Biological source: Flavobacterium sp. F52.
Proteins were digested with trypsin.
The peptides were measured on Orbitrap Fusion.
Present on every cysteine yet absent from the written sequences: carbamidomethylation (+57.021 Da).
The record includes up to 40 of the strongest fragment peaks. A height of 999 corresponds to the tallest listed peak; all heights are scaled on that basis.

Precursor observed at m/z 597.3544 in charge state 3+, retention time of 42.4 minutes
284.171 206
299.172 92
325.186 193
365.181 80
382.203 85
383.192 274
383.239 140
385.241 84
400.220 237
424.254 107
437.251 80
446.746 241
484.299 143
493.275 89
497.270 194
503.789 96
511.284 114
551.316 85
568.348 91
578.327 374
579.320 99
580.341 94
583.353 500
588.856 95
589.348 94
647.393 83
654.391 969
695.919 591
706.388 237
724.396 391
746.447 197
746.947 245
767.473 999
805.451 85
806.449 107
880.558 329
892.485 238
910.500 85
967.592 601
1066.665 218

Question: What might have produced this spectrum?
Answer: QGLTPVQVSILASIVHK, probability 0.99

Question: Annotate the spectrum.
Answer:
mz,ion
284.171,y2
299.172,b3
325.186,internal PVQ
382.203,b4-H2O
383.192,b4-NH3
383.239,y3
385.241,internal SILA
400.220,b4
424.254,internal PVQV
437.251,internal SIVH
484.299,y9++
497.270,b5
511.284,internal PVQVS
578.327,b6-H2O
583.353,y5
588.856,y11-H2O++
589.348,y11-NH3++
647.393,y12++
654.391,y6
695.919,y13++
706.388,b7-H2O
724.396,b7
746.447,y14++
746.947,y14++ M+1
767.473,y7
805.451,b8-H2O
880.558,y8
892.485,b9-H2O
910.500,b9
967.592,y9
1066.665,y10